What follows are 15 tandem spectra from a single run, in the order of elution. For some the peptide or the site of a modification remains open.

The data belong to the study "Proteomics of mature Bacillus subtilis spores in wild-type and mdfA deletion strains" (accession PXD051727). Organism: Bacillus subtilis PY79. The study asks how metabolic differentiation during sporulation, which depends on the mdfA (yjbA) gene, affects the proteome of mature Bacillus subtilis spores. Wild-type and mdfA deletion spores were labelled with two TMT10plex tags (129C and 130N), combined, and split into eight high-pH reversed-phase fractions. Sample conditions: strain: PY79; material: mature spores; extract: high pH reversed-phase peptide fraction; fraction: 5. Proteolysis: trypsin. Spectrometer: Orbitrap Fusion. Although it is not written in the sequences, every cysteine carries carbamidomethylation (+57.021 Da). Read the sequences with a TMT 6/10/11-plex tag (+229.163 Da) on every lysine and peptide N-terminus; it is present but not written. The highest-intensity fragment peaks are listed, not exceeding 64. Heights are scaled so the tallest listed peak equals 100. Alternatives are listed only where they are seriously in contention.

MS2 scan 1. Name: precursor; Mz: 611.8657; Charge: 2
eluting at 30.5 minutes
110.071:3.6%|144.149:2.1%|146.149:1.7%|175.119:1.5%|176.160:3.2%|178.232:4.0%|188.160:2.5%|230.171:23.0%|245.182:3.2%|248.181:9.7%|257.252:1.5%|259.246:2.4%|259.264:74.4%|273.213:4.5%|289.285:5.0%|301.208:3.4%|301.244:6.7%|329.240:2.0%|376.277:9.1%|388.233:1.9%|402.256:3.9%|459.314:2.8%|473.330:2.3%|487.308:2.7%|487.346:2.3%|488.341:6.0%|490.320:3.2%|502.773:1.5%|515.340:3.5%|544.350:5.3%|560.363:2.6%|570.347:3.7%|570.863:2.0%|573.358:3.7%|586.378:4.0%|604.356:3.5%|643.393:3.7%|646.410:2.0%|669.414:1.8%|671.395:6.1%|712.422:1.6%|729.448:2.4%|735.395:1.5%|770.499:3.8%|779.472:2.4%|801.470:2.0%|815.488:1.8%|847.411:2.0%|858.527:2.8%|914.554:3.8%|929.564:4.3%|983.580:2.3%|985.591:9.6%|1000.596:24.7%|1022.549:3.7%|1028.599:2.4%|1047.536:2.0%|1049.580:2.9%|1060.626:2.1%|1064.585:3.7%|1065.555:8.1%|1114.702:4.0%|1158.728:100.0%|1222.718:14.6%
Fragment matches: 376.277 = y1 +K | 490.320 = y2 +N | 301.208 = b1 +A | 402.256 = b2 +T | 515.340 = b3 +L | 586.378 = b4 +A | 573.358 = y3-CH4SO | 858.527 = y6-CH4SO | 669.414 = b5-CH4SO | 273.213 = a1 | 487.346 = a3 | 230.171 = whole tag
Rank 1: ATLAM(ox)NK
Estimated confidence: leaning

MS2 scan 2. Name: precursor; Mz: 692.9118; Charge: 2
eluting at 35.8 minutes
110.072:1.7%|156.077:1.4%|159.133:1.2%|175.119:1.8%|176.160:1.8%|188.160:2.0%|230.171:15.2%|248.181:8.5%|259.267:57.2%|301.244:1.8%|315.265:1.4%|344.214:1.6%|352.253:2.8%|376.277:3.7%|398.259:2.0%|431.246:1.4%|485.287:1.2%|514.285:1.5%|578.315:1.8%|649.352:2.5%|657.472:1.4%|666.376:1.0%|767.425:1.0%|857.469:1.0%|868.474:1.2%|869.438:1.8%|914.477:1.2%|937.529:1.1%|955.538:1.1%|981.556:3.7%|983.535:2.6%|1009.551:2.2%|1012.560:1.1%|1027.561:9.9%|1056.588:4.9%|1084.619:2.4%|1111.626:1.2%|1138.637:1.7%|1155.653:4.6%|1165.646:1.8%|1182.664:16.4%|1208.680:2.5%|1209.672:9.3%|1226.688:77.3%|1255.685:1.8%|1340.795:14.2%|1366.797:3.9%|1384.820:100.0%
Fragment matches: no ion series assigned
Rank 1: not identified

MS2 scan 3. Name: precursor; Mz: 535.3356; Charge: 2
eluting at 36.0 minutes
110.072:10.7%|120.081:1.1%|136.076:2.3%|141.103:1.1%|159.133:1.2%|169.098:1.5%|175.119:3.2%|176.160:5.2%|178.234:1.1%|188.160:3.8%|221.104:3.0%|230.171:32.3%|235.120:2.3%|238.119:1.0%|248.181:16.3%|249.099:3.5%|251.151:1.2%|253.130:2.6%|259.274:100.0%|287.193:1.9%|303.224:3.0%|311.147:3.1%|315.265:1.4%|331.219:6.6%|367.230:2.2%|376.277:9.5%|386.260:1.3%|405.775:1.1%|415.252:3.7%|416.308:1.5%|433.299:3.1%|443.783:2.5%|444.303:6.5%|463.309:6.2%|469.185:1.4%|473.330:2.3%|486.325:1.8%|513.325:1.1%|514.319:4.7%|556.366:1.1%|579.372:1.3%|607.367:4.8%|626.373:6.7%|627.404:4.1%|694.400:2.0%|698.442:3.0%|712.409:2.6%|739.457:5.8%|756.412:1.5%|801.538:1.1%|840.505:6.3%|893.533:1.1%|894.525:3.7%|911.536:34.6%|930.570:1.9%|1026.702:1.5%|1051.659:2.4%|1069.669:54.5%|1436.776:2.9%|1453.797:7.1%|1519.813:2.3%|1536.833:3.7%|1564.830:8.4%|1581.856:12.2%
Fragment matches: no ion series assigned
Rank 1: no peptide assigned

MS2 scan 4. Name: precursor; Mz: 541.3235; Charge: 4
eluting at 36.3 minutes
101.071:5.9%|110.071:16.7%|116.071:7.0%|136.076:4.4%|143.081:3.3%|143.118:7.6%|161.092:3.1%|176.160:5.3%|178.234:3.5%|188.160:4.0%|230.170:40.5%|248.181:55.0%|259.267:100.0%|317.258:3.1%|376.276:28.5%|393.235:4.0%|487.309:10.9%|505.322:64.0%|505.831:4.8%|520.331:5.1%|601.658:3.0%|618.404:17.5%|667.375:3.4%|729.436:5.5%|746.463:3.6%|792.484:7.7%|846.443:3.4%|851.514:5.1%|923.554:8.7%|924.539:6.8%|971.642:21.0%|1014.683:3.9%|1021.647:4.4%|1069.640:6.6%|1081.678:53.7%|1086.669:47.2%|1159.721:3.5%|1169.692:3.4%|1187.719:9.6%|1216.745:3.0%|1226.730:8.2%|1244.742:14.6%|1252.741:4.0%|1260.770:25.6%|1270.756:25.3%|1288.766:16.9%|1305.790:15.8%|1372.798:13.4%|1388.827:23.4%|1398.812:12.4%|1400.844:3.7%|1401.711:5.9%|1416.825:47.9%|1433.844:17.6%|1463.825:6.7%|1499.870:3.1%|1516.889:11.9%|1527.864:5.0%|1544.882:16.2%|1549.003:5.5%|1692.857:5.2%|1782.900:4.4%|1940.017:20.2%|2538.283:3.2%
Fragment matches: 376.276 = y1 +K | 505.322 = y2 +E | 618.404 = y3 +I | 746.463 = y4 +Q | 971.642 = b4 | 1086.669 = b5 +D | 1187.719 = b6 +T | 1288.766 = b7 +T | 1416.825 = b8 +Q | 1544.882 = b9 +Q | 487.309 = y2-H2O | 729.436 = y4-NH3 | 1069.640 = b5-NH3 | 1270.756 = b7-H2O | 1398.812 = b8-H2O | 1527.864 = b9-NH3 | 1159.721 = a6 | 1260.770 = a7 | 1388.827 = a8 | 1516.889 = a9 | 101.071 = Q immonium | 230.170 = whole tag
Rank 1: KRLDDTTQQIEK
Estimated confidence: confident

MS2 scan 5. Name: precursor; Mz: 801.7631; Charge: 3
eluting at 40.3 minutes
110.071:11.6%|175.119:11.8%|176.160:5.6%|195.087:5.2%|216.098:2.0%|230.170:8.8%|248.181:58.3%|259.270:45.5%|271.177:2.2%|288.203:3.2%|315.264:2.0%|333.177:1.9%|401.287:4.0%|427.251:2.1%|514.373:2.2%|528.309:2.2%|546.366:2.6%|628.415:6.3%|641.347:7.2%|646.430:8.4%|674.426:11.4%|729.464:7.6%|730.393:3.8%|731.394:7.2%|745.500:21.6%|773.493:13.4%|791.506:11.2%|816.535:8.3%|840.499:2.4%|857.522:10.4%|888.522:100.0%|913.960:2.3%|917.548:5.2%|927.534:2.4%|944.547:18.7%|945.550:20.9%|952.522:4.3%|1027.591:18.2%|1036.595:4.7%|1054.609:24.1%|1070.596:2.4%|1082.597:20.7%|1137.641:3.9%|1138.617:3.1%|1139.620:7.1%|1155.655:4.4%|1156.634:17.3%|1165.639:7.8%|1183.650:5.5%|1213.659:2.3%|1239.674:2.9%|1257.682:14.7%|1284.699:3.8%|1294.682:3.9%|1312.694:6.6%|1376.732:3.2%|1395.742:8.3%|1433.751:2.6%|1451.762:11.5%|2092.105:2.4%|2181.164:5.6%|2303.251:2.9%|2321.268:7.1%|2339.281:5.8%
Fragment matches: no ion series assigned
Rank 1: none found

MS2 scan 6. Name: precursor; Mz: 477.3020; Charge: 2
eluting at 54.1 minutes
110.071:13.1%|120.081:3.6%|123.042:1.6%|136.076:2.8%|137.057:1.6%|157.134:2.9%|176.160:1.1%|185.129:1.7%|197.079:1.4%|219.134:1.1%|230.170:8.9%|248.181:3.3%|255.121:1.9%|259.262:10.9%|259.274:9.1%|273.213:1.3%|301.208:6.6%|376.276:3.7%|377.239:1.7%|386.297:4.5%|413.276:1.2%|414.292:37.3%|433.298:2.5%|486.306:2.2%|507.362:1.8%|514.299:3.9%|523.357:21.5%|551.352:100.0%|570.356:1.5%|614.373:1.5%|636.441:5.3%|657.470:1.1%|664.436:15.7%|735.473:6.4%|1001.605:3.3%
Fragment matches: 219.134 = y2 +LS | 301.208 = b1 +A | 414.292 = b2 +I | 551.352 = b3 +H | 664.436 = b4 +L | 735.473 = b5 +A | 273.213 = a1 | 386.297 = a2 | 523.357 = a3 | 636.441 = a4 | 157.134 = internal LA-CO | 185.129 = internal LA | 110.071 = H immonium | 230.170 = whole tag
Rank 1: AIHLALS
Estimated confidence: tentative

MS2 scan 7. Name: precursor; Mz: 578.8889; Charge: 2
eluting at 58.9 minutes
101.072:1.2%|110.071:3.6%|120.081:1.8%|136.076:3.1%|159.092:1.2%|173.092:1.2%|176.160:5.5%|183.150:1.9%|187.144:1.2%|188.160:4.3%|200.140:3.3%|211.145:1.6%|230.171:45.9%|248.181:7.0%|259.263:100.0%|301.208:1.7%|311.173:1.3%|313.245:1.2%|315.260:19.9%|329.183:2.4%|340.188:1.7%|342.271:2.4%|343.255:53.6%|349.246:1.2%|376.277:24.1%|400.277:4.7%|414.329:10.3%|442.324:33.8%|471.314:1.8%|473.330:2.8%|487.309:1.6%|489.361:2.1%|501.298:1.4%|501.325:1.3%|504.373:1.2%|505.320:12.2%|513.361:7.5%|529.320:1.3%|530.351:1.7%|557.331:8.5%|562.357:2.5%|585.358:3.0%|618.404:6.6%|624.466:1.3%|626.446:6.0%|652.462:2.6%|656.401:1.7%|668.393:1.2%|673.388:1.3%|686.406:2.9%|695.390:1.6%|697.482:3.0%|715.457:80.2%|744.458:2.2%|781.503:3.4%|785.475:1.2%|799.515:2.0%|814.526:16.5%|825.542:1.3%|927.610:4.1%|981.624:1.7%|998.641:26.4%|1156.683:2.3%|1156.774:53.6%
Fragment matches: no ion series assigned
Rank 1: not identified

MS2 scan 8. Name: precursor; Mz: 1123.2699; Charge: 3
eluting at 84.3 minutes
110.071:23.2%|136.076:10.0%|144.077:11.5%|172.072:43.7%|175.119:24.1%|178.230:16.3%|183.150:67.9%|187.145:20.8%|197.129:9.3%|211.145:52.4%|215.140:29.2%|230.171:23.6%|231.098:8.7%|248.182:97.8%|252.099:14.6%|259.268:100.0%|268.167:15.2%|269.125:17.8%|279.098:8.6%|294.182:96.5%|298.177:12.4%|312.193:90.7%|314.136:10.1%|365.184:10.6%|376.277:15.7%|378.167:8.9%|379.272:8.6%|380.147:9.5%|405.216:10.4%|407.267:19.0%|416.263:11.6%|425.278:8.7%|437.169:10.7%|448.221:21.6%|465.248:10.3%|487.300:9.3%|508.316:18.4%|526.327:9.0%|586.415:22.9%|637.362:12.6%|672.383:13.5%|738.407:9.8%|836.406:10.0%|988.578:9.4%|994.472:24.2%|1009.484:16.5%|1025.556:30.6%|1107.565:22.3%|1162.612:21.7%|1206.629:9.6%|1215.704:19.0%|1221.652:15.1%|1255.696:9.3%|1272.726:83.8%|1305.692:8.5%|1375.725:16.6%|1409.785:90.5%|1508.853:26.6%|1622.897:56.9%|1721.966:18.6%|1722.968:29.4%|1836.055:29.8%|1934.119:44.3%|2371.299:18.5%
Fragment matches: 376.277 = y1 +K | 586.415 = y3 +PL | 1722.968 = y13 | 836.406 = b5 | 994.472 = b7 +SA | 1107.565 = b8 +I | 425.278 = b2-H2O | 110.071 = H immonium | 136.076 = Y immonium | 230.171 = whole tag
Rank 1: NVYDDSAIIVPAGTWHNVINTGNTPLK
Estimated confidence: tentative

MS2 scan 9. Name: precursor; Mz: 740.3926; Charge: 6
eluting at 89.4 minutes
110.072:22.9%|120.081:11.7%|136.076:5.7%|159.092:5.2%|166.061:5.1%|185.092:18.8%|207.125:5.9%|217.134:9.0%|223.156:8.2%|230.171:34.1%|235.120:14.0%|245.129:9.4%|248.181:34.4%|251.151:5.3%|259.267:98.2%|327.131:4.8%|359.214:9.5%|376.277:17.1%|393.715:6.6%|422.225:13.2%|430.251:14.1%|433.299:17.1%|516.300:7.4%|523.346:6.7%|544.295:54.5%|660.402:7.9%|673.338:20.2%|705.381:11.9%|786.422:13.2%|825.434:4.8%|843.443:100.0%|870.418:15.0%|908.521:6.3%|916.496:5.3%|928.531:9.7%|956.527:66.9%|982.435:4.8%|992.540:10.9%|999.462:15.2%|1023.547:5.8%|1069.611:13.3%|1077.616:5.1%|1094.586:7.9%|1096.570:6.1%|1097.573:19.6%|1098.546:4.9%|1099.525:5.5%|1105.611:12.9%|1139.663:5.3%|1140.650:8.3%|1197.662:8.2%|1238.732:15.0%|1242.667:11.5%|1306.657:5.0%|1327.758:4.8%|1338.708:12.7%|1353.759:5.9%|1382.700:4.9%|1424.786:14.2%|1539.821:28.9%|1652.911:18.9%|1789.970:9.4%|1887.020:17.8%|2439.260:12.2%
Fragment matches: no ion series assigned
Rank 1: none found

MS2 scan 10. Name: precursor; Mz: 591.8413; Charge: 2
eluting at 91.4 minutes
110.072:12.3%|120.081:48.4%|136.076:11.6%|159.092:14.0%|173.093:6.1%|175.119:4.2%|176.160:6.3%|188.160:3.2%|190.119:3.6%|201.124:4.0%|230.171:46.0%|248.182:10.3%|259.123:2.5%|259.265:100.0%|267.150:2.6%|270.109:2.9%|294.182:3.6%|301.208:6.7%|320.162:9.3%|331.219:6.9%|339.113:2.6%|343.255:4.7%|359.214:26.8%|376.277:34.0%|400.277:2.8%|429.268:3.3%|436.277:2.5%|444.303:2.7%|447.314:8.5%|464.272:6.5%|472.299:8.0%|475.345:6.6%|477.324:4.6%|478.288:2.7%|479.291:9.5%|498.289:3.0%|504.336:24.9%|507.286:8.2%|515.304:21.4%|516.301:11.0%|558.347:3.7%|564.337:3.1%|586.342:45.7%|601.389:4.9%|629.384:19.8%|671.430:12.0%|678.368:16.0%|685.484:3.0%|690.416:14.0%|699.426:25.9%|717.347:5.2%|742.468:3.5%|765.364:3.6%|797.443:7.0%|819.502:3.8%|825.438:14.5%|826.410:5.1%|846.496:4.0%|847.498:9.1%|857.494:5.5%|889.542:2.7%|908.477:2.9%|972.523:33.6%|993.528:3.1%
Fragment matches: no ion series assigned
Rank 1: no reliable match

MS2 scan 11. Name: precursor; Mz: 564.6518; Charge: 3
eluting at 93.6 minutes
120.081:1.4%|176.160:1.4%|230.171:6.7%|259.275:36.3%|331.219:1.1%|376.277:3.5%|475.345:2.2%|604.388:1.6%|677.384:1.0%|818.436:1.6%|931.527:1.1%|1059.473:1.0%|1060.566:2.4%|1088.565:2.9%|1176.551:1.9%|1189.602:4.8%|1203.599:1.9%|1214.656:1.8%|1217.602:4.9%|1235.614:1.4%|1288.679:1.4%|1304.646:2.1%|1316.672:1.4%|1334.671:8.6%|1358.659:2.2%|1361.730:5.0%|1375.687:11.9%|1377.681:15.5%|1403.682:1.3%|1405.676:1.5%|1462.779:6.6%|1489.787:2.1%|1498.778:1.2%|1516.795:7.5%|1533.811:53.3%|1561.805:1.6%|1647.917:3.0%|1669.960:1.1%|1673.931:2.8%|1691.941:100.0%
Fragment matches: no ion series assigned
Rank 1: unknown

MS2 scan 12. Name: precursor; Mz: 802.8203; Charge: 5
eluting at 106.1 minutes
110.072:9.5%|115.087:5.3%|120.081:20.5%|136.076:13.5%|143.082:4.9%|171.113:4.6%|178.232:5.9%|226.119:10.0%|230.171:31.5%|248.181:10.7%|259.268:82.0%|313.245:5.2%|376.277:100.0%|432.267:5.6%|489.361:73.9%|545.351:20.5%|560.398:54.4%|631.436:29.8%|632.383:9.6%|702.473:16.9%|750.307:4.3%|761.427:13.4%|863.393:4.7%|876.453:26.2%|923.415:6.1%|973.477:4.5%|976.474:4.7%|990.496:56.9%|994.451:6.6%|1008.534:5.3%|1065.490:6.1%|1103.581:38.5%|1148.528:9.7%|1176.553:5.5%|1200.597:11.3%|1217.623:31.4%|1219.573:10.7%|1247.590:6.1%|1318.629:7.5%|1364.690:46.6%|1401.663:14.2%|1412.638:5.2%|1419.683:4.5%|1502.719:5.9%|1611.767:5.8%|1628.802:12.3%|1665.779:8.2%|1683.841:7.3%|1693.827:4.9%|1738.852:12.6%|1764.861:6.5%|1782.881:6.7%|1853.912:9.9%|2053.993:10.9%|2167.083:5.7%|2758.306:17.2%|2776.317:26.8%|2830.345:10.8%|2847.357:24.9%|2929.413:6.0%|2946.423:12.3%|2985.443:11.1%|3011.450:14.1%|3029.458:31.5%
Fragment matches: 376.277 = y1 +K | 489.361 = y2 +I | 560.398 = y3 +A | 631.436 = y4 +A | 702.473 = y5 +A | 432.267 = b2 +TT | 545.351 = b3 +I | 632.383 = b4 +S | 761.427 = b5 +E | 110.072 = H immonium | 120.081 = F immonium | 136.076 = Y immonium | 230.171 = whole tag
Rank 1: TTISENNLNFYM(ox)TAAAELLEDHDAVTVVAAAIK
Estimated confidence: fairly confident

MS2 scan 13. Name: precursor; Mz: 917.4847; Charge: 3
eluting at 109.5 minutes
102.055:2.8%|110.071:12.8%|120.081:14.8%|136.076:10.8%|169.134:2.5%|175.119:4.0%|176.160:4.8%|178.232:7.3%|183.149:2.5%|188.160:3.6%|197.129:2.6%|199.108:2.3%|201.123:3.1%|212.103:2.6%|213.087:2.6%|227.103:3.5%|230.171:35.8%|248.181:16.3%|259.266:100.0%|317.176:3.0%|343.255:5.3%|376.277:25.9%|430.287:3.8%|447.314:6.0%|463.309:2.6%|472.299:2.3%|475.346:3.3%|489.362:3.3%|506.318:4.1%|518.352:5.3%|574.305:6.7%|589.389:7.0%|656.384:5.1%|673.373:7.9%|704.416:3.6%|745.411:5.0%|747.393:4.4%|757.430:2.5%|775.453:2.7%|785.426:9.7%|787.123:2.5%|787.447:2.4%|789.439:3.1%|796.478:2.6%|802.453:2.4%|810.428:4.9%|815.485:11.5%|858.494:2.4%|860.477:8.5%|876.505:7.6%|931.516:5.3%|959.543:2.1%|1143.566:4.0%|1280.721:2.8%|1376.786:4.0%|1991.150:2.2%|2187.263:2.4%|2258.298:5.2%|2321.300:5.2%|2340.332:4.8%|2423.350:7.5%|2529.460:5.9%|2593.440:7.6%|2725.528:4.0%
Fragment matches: no ion series assigned
Rank 1: no reliable match

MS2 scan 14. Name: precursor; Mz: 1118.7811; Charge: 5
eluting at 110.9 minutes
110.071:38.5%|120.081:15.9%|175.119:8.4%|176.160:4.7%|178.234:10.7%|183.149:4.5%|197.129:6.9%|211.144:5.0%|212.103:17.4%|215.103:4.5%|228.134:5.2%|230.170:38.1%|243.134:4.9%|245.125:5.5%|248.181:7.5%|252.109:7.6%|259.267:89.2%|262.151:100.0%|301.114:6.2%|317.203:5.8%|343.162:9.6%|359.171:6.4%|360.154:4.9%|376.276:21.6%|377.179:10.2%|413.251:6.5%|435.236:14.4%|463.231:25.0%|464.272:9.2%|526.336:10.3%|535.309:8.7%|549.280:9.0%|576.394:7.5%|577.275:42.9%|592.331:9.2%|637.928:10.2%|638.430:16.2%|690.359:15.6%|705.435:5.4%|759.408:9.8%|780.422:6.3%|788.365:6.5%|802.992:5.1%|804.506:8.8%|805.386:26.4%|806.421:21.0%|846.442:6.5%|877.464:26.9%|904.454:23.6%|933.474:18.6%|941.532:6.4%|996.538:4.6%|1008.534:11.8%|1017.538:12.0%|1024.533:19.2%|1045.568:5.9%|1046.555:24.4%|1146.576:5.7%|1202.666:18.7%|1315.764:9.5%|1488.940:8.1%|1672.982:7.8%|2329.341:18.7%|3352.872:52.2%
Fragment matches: no ion series assigned
Rank 1: unknown

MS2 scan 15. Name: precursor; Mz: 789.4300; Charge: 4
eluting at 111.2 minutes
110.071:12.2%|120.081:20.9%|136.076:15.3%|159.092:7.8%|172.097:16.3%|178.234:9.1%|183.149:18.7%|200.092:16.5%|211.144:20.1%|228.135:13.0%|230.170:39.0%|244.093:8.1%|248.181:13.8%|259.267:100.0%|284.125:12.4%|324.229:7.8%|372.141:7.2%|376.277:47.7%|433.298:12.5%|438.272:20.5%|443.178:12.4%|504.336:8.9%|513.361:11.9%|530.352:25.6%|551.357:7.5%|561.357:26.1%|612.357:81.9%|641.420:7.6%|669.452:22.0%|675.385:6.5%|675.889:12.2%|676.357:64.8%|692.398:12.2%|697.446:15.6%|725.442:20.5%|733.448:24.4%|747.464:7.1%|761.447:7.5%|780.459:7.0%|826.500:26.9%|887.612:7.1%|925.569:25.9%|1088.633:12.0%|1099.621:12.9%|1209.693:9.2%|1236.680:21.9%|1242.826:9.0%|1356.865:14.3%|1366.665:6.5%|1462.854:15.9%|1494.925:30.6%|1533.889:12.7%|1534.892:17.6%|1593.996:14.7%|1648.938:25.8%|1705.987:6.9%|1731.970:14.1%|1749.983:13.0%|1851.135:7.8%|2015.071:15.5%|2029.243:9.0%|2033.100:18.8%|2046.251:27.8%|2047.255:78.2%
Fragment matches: 376.277 = y1 +K | 733.448 = y4 +PLM(ox) | 513.361 = b3 +ALV | 641.420 = b4 +Q | 826.500 = b6 +GQ | 925.569 = b7 +V | 1088.633 = b8 +Y | 669.452 = y4-CH4SO | 120.081 = F immonium | 136.076 = Y immonium | 230.170 = whole tag
Rank 1: ALVQGQVYIMEGELQSGFELPLM(ox)K
Estimated confidence: fairly confident